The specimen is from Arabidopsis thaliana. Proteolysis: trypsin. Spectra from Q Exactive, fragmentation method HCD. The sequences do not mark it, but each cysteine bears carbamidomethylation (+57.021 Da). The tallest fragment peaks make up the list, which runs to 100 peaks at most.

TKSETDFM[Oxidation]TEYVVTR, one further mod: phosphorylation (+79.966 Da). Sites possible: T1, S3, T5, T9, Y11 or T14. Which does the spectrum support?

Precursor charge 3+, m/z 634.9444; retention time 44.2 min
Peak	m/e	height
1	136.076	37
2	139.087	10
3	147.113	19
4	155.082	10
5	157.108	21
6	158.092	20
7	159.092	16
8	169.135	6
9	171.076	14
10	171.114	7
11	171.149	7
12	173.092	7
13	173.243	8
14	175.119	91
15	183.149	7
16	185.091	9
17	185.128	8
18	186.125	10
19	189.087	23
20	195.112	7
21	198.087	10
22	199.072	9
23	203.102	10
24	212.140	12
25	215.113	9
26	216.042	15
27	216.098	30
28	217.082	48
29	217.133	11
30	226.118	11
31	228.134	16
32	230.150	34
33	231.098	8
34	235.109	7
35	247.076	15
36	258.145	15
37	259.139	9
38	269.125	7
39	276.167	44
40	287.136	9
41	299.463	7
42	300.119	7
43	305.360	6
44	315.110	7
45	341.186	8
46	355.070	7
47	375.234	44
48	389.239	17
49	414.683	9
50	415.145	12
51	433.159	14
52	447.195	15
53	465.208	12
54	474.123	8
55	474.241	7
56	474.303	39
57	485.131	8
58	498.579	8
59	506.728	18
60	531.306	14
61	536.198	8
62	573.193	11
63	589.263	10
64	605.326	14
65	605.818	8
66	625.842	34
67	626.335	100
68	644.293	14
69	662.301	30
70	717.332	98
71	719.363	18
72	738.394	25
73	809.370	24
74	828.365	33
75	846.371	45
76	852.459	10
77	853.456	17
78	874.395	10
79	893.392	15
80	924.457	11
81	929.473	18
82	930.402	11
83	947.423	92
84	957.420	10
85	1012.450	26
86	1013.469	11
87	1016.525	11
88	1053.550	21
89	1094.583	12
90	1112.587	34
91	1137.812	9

Modified at Y11: TKSETDFM[Oxidation]TEY[Phospho]VVTR. The modification must be on Y11, not on T9, to fit y(5) at 717.332 and y(6) at 846.371. Placement on Y11 fits y(2) at 276.167, y(3) at 375.234 and y(4) at 474.303; placement on T14 does not. y(5) at 717.332, y(6) at 846.371 and y(7) at 947.423 will fit Y11 but will not fit T5.

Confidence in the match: 99%
Labelled peaks: 175.119 = y(1), 276.167 = y(2), 375.234 = y(3), 474.303 = y(4), 717.332 = y(5), 846.371 = y(6), 947.423 = y(7), 230.150 = b(2), 159.092 = b(3)^2+, 662.301 = b(6), 809.370 = b(7), 157.108 = y(1)-H2O, 158.092 = y(1)-NH3, 259.139 = y(2)-NH3, 828.365 = y(6)-H2O, 414.683 = y(6)-H2O^2+, 930.402 = y(7)-NH3, 465.208 = y(7)-H2O^2+, 212.140 = b(2)-H2O, 644.293 = b(6)-H2O, 189.087 = internal-SE-CO, 199.072 = internal-SE-H2O, 203.102 = internal-ET-CO, 217.082 = internal-SE, 231.098 = internal-ET, 433.159 = internal-SETD, 573.193 = internal-TEY[Phospho]V, 136.076 = Imm-Y, 216.042 = Imm-Y(ph)